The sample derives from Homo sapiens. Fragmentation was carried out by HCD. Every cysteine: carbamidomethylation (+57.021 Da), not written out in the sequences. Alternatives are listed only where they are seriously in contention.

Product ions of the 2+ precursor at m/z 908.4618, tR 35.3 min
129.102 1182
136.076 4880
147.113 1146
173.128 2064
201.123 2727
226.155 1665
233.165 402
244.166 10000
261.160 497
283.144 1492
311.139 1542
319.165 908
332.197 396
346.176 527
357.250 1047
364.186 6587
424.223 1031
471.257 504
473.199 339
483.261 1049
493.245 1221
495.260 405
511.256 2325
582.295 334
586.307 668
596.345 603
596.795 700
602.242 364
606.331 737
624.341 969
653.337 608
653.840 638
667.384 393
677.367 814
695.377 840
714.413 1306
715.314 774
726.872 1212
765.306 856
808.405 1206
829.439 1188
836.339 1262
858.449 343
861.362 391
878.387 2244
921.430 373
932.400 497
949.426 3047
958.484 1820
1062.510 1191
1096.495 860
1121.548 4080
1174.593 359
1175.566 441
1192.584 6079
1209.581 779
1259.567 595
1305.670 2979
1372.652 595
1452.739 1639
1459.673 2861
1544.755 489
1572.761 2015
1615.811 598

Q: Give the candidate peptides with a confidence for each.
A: {"SLYFLAYEDKNDIPK": "very high, 99%"}

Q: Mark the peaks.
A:
129.102 → y1-H2O
136.076 → immonium Y
147.113 → y1
173.128 → a2
201.123 → b2
226.155 → y2-H2O
233.165 → int FL-CO
244.166 → y2
261.160 → int FL
283.144 → int YF-CO
311.139 → int YF
332.197 → int FLA
346.176 → b3-H2O
357.250 → y3
364.186 → b3
424.223 → int LYF
471.257 → int KNDI
473.199 → int DKND
483.261 → a4
493.245 → b4-H2O
495.260 → int YFLA
511.256 → b4
596.345 → a5
596.795 → y10++
606.331 → b5-H2O
624.341 → b5
653.337 → y11++
653.840 → y11++ isotope
667.384 → a6
677.367 → b6-H2O
695.377 → b6
714.413 → y6
726.872 → y12++
808.405 → y13++
829.439 → y7
958.484 → y8
1121.548 → y9
1175.566 → y10-NH3
1192.584 → y10
1305.670 → y11
1452.739 → y12
1459.673 → b12
1544.755 → a13
1572.761 → b13
1615.811 → y13

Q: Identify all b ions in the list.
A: b2, b3, b4, b5, b6, b12 and b13.

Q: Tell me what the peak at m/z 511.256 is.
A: The signal at m/z 511.256 is annotated b4: the first 4 residues (SLYF), charge 1+.

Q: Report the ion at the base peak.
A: It is y2 at m/z 244.166: the last 2 residues (PK), charge 1+.

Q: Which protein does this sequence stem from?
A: Lactoylglutathione lyase (GLO1, Q04760), residues 69 to 83.